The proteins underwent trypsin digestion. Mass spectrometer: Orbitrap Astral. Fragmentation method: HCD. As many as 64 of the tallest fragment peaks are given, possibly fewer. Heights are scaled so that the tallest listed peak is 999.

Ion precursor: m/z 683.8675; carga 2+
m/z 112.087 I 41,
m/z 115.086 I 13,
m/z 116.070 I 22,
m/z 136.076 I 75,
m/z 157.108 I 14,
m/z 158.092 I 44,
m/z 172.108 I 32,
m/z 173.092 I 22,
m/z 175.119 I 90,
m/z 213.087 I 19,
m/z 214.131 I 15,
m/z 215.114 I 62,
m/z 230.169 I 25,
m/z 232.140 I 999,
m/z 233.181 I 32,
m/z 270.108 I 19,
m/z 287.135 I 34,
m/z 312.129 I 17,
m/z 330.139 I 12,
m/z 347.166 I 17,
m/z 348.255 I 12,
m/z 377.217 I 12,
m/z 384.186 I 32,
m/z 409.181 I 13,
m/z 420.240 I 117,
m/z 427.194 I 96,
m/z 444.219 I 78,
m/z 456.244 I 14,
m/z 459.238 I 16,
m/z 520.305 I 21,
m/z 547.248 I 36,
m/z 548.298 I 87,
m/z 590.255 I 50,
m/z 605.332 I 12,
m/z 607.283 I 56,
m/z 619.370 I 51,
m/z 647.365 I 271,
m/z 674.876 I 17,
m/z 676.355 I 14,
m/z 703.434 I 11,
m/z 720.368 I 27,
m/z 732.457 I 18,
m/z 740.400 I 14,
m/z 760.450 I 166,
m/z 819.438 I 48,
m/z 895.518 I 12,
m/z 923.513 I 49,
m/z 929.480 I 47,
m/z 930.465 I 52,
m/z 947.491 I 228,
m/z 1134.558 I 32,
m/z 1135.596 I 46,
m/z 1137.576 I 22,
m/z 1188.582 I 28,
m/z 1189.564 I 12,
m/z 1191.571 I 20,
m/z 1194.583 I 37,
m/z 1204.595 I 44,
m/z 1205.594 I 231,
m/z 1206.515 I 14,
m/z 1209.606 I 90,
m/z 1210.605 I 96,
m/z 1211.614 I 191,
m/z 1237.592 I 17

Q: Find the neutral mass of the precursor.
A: 1365.720 Da; that is (m/z − 1.00728) times 2.

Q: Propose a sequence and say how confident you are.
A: (tmtpro)-DQVIYPDGR
Estimated probability: 99%
Could also be: none found

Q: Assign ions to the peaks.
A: 112.087: imm. R-NH3; 136.076: imm. Y; 157.108: y1-H2O; 158.092: y1-NH3; 175.119: y1; 213.087: int(PD); 214.131: y2-H2O; 215.114: y2-NH3; 232.140: y2; 270.108: int(PDG); 330.139: y3-NH3; 347.166: y3; 420.240: b1; 427.194: y4-NH3; 444.219: y4; 520.305: a2; 548.298: b2; 590.255: y5-NH3; 607.283: y5; 619.370: a3; 647.365: b3; 720.368: y6; 732.457: a4; 760.450: b4; 819.438: y7; 895.518: a5; 923.513: b5; 929.480: y8-H2O; 930.465: y8-NH3; 947.491: y8; 1135.596: b7

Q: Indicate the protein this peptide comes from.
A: ATP-binding cassette sub-family D member 3 (ABCD3, P28288), residues 521 to 529.

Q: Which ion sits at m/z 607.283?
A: m/z 607.283 is y5: the last 5 residues (YPDGR), charge 1+.